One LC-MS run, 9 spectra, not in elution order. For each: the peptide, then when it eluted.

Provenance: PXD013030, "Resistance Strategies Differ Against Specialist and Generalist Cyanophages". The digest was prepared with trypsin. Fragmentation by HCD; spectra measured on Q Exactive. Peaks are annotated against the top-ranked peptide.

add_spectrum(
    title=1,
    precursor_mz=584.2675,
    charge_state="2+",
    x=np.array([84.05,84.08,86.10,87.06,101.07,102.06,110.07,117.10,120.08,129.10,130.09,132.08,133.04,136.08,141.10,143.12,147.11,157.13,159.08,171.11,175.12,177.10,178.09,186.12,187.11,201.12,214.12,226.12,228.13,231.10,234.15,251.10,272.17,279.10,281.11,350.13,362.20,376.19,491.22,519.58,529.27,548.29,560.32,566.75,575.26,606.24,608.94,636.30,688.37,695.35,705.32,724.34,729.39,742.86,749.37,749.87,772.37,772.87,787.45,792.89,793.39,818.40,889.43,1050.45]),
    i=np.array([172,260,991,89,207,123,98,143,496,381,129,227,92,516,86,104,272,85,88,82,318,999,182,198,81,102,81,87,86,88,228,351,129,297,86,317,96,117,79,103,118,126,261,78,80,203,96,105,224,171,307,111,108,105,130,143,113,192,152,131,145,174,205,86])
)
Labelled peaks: 175.12 y1; 376.19 y4; 491.22 y5; 606.24 y6; 705.32 y7; 818.40 y8; 889.43 y9; 279.10 b2; 350.13 b3; 251.10 a2; 575.26 precursor-H2O^2+; 86.10 imm(L/I); 136.08 imm(Y)
Suggested sequence: DYALVDDGSGR
Estimated probability: 99%
RT (min): 100.1

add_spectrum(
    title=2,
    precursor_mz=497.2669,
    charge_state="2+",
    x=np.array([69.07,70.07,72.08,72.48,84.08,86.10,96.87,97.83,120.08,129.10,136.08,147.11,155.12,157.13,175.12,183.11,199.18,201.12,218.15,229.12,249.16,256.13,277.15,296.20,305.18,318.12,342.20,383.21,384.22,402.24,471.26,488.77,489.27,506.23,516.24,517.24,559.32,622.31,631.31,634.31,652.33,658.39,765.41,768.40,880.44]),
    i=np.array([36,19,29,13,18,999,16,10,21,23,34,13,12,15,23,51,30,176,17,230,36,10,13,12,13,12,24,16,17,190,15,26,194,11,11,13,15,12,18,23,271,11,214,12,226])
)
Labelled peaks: 147.11 y1; 218.15 y2; 305.18 y3; 402.24 y4; 489.27 y5; 652.33 y6; 765.41 y7; 383.21 y7^2+; 880.44 y8; 229.12 b2; 342.20 b3; 129.10 y1-H2O; 384.22 y4-H2O; 471.26 y5-H2O; 634.31 y6-H2O; 201.12 a2; 249.16 IY-CO internal; 256.13 PSA internal; 277.15 IY internal; 70.07 imm(P); 84.08 imm(K-NH3); 86.10 imm(L/I); 136.08 imm(Y)
Suggested sequence: IDIYSPSAK
Estimated probability: 99%
RT (min): 97.0

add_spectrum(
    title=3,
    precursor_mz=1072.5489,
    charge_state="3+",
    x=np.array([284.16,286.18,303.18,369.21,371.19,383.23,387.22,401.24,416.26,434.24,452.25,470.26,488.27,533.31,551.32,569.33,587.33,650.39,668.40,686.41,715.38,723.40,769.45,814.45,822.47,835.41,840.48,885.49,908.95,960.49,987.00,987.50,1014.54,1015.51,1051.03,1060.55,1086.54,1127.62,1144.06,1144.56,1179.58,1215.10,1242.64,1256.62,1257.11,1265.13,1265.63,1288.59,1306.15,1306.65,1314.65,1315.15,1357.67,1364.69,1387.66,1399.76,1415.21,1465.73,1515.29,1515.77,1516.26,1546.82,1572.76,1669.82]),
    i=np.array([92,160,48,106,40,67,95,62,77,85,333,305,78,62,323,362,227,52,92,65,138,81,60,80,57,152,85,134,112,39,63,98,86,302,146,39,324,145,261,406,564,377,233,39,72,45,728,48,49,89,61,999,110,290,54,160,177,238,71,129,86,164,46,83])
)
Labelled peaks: 303.18 y2; 416.26 y3; 715.38 y6; 814.45 y7; 885.49 y8; 1014.54 y9; 1127.62 y10; 1242.64 y11; 1357.67 y12; 1572.76 y14; 1669.82 y15; 835.41 y15^2+; 908.95 y16^2+; 987.00 y17^2+; 1015.51 y18^2+; 1051.03 y19^2+; 1086.54 y20^2+; 1144.06 y21^2+; 1179.58 y22^2+; 1215.10 y23^2+; 1265.63 y24^2+; 1364.69 y26^2+; 1415.21 y27^2+; 1465.73 y28^2+; 286.18 b3; 387.22 b4; 488.27 b5; 686.41 b7; 1399.76 b15; 1546.82 b16; 987.50 b20^2+; 1315.15 b26^2+; 1256.62 y24-H2O^2+; 1257.11 y24-NH3^2+; 369.21 b4-H2O; 470.26 b5-H2O; 569.33 b6-H2O; 668.40 b7-H2O; 769.45 b8-H2O; 840.48 b9-H2O; 1306.15 b26-H2O^2+; 1306.65 b26-NH3^2+; 401.24 VVTT internal; 1144.56 y21^2+ 13C
Suggested sequence: SVVTTVVTAADAAGRFPSQN[+0.9840]DLEAVQGNIQR
Estimated probability: 98%
RT (min): 195.6

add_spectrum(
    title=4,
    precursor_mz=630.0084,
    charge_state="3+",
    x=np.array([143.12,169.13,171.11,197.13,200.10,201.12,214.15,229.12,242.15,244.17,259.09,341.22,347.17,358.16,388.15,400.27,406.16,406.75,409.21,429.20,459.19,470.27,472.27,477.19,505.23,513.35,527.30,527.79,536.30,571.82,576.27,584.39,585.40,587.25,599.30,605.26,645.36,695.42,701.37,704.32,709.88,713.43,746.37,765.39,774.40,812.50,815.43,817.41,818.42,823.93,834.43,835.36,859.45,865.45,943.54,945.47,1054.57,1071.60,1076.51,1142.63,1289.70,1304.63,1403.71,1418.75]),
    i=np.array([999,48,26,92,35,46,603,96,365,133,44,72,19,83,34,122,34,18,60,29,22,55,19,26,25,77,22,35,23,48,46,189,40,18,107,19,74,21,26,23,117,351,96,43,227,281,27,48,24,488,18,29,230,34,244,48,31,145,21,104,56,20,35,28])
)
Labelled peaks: 244.17 y2; 400.27 y3; 513.35 y4; 584.39 y5; 713.43 y6; 812.50 y7; 406.75 y7^2+; 943.54 y8; 472.27 y8^2+; 1071.60 y9; 536.30 y9^2+; 1142.63 y10; 571.82 y10^2+; 1289.70 y11; 645.36 y11^2+; 1418.75 y12; 709.88 y12^2+; 774.40 y13^2+; 823.93 y14^2+; 859.45 y15^2+; 171.11 b1; 242.15 b2; 341.22 b3; 470.27 b4; 599.30 b5; 746.37 b6; 817.41 b7; 945.47 b8; 1076.51 b9; 1304.63 b11; 695.42 y6-H2O; 1054.57 y9-NH3; 527.30 y9-H2O^2+; 527.79 y9-NH3^2+; 701.37 y12-NH3^2+; 765.39 y13-H2O^2+; 143.12 a1; 214.15 a2; 200.10 AQ internal; 201.12 VE-CO internal; 229.12 VE internal; 259.09 EE internal; 347.17 FAQ internal; 358.16 VEE internal; 388.15 EEF-H2O internal; 406.16 EEF internal; 429.20 AVEE internal; 505.23 VEEF internal
Suggested sequence: [+57.0215]-LAVEEFAQMVEALRPK
Estimated probability: 85%
RT (min): 227.1

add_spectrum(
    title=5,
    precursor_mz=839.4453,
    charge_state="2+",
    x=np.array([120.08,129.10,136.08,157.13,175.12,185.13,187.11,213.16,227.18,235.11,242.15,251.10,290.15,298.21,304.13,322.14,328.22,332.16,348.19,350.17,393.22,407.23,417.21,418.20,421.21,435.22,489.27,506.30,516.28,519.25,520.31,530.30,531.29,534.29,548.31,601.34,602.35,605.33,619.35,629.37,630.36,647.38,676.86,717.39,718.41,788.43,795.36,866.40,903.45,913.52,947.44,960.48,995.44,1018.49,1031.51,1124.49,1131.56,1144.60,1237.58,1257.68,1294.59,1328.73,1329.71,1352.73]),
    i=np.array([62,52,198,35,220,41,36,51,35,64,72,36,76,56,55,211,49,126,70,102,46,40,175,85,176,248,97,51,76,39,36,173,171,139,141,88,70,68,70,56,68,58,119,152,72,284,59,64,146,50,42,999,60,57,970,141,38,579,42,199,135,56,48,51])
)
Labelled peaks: 175.12 y1; 290.15 y2; 418.20 y3; 531.29 y4; 630.36 y5; 717.39 y6; 788.43 y7; 903.45 y8; 960.48 y9; 1031.51 y10; 1144.60 y11; 1257.68 y12; 1328.73 y13; 187.11 b2; 350.17 b3; 421.21 b4; 534.29 b5; 647.38 b6; 718.41 b7; 332.16 b3-H2O; 516.28 b5-H2O; 629.37 b6-H2O; 393.22 a4; 506.30 a5; 157.13 AL-CO internal; 185.13 AL internal; 213.16 VL internal; 227.18 LL internal; 235.11 YA internal; 242.15 LQ internal; 251.10 SY internal; 298.21 ALL internal; 304.13 SYA-H2O internal; 322.14 SYA internal; 348.19 YAL internal; 435.22 SYAL internal; 136.08 imm(Y)
Suggested sequence: VSYALLAGDASVLQDR
Estimated probability: 99%
RT (min): 180.7

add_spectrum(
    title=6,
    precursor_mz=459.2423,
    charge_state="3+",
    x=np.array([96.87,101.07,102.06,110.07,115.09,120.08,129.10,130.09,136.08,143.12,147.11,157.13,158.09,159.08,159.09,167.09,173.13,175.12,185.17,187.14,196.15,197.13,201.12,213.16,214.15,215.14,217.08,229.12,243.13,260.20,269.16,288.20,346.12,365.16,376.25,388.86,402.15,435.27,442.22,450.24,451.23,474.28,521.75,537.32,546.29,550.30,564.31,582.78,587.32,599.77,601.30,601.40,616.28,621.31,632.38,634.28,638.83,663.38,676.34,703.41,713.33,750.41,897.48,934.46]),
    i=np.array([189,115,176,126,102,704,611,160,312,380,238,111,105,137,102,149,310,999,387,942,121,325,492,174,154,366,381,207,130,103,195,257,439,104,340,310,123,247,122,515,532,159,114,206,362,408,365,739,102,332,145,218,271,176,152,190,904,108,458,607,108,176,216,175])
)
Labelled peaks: 175.12 y1; 288.20 y2; 435.27 y3; 564.31 y4; 663.38 y5; 750.41 y6; 897.48 y7; 546.29 y8^2+; 638.83 y10^2+; 713.33 b6; 601.30 b10^2+; 158.09 y1-NH3; 129.10 a2; 101.07 imm(Q); 102.06 imm(E); 110.07 imm(H); 120.08 imm(F)
Suggested sequence: VGQH[+57.0215]FSVEFIR
Estimated probability: 90%
RT (min): 134.4

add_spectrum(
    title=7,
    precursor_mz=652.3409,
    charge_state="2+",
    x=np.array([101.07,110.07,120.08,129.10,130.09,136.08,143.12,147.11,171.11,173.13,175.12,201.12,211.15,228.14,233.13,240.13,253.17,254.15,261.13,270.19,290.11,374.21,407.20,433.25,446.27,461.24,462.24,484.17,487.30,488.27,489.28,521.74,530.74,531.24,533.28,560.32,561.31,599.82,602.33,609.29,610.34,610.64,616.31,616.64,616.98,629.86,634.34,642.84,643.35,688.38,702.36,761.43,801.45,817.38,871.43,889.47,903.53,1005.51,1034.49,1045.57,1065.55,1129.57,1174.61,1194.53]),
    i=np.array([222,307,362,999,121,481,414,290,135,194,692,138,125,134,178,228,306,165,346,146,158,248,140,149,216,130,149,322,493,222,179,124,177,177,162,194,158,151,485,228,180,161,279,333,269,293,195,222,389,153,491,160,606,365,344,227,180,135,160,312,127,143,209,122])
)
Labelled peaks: 175.12 y1; 487.30 y4; 602.33 y5; 871.43 y8; 1034.49 y9; 270.19 b2; 433.25 b3; 702.36 b6; 817.38 b7; 1129.57 b10; 253.17 b2-NH3; 101.07 imm(Q); 136.08 imm(Y)
Suggested sequence: LRYPGN[+0.9840]DAIQR
Estimated probability: 98%
RT (min): 87.7

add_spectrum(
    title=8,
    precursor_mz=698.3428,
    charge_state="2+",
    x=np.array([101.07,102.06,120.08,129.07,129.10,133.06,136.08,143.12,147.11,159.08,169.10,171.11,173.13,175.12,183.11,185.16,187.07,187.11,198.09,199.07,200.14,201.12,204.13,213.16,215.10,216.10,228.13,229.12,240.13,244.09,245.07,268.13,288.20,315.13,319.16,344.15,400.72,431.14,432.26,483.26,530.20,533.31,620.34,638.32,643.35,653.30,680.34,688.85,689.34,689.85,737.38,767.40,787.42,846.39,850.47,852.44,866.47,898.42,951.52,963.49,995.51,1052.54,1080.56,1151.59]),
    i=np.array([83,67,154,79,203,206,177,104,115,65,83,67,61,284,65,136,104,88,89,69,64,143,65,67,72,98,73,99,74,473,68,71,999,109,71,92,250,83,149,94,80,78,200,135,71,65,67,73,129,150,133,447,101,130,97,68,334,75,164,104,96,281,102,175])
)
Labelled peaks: 175.12 y1; 533.31 y5; 620.34 y6; 767.40 y7; 866.47 y8; 995.51 y9; 1052.54 y10; 215.10 b2; 344.15 b3; 530.20 b5; 187.11 a2; 689.34 precursor-H2O^2+; 431.14 N[+0.9840]EGE internal; 102.06 imm(E); 120.08 imm(F); 689.85 precursor-H2O^2+ 13C
Suggested sequence: VN[+0.9840]EGEVFSGSITR
Estimated probability: 98%
RT (min): 128.0

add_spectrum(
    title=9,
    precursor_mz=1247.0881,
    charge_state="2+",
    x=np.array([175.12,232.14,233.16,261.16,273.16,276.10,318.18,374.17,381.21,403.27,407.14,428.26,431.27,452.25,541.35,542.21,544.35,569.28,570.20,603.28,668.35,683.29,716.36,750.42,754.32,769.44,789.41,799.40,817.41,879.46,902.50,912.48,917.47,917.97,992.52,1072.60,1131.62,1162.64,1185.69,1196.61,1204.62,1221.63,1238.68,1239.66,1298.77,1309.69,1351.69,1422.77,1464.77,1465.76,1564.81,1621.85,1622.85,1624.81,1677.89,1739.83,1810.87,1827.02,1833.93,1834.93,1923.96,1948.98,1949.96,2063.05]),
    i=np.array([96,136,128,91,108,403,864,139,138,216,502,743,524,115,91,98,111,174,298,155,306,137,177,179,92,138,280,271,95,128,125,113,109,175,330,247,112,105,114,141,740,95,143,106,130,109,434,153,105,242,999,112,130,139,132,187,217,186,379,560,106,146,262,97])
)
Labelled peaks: 381.21 y3; 452.25 y4; 750.42 y7; 879.46 y8; 1204.62 y11; 1351.69 y12; 1464.77 y13; 1624.81 y14; 1739.83 y15; 1810.87 y16; 1923.96 y17; 276.10 b2; 407.14 b3; 570.20 b4; 683.29 b5; 754.32 b6; 542.21 a4
Suggested sequence: M[+15.9949]QMYLADC[+57.0215]IFPDIEGQLAAYK
Estimated probability: 85%
RT (min): 226.9